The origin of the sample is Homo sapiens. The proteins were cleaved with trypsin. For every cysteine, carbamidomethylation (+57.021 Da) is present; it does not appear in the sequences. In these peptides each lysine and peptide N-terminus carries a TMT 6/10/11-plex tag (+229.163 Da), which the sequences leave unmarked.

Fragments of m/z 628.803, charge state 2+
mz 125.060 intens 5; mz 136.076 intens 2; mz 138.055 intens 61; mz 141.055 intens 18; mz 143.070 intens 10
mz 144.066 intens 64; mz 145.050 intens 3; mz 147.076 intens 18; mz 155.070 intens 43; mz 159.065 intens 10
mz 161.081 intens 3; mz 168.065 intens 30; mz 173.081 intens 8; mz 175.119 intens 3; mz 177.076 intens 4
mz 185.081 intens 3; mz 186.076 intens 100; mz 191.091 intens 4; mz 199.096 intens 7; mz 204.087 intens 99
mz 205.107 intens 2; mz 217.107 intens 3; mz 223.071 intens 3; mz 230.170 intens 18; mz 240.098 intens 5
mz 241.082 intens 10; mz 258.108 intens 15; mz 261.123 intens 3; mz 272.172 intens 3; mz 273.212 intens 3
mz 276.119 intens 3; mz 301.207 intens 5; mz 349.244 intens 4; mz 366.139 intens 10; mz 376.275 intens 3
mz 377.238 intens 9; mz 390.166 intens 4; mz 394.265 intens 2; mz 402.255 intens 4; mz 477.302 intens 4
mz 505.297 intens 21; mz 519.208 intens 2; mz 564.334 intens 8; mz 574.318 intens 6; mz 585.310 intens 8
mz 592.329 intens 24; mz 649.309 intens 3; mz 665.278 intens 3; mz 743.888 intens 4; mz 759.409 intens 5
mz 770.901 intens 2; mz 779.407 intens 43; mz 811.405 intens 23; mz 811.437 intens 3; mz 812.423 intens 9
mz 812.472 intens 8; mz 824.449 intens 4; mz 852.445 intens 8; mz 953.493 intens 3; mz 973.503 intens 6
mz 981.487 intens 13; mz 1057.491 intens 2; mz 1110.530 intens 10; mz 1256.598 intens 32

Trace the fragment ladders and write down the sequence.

Given a precursor m/z of 628.803 and a charge of 2+, the neutral mass equals 1255.591 Da.

y fragments, read from the C-terminus, starting with one water and one proton (19.018):
y1 147.076: +128.058 = Q
y2 276.119: +129.043 = E
y ion 665.278: +389.159 = a gap, not read here
From the last y ion to the whole peptide (MH+): 591.32 = a gap, not read here

b ladder, starting at 1.007 for a proton, read from the N-terminus:
b1 377.238: +376.231 = F with the terminal +229.16
b2 505.297: +128.059 = Q
b3 592.329: +87.032 = S
b5 852.445: +260.116 = a gap, perhaps L/I + M(+15.99), or P + Y
b6 981.487: +129.042 = E
b7 1110.530: +129.043 = E
Subtracting water and the last b ion from MH+: 128.06 = Q

So far the sequence reads FQS[260.116 Da]EEQ, with masses in place of the unread parts.

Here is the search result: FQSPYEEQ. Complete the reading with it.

260.116: PY, 260.116 by calculation
The peptide's calculated mass is 1255.592 Da.

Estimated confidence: 99%
Fragment assignments: Imm-Y (136.076); y1 (147.076); cleaved tag (230.170); y2-H2O (258.108); y2 (276.119); a1 (349.244); b1 (377.238); a2 (477.302); b2 (505.297); a3 (564.334); b3-H2O (574.318); b3 (592.329); y5 (665.278); a5 (824.449); b5 (852.445); a6 (953.493); b6 (981.487); b7 (1110.530); precursor (1256.598)